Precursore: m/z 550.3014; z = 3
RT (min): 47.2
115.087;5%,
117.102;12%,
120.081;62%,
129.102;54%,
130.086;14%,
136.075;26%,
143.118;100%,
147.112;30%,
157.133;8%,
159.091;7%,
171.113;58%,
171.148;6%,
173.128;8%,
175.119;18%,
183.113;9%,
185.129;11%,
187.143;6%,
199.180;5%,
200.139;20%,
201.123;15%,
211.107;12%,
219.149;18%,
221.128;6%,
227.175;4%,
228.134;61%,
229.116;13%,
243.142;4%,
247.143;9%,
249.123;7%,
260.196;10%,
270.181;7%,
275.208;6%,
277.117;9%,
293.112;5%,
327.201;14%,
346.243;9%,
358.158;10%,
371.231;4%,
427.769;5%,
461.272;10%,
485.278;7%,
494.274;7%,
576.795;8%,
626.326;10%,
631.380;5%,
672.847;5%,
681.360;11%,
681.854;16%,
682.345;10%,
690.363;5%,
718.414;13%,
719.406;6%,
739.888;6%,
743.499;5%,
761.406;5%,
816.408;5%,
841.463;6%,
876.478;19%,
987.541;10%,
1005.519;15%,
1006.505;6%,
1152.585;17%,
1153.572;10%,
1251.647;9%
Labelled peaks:
147.11 y1 +K
275.21 y2 +K
346.24 y3 +A
461.27 y4 +D
631.38 y6 +GI
718.41 y7 +S
876.48 y9 +GT
1005.52 y10 +E
1152.59 y11 +F
576.80 y11^2+
1251.65 y12 +V
626.33 y12^2+
690.36 y13^2+ +Q
739.89 y14^2+ +V
171.11 b2 +AV
270.18 b3 +V
129.10 y1-H2O
130.09 y1-NH3
681.36 y13-H2O^2+
681.85 y13-NH3^2+
143.12 a2
200.14 int. AK
201.12 int. ID-CO
219.15 int. VF-CO
228.13 int. VQ
229.12 int. ID
247.14 int. VF
249.12 int. FE-CO
277.12 int. FE
327.20 int. VVQ
120.08 F immonium
Assignment: AVVQVFEGTSGIDAKK (prob. 99%)
Formula: C73H121N19O24
Matched intensity: 71%
Backbone bonds with an ion: 12 of 15
Species: Homo sapiens
Precursor neutral mass: 1647.882 Da
Order not shown by the fragments: A1-V2, G8-T9, G11-I12

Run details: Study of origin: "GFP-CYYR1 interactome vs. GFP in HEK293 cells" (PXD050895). Organism(s): Homo sapiens. Recorded for this sample: strain: HEK293; material: cell lysate; extract: GFP-Trap affinity pull-down. Proteins were proteolysed with trypsin. Acquisition: HCD on Q Exactive HF-X.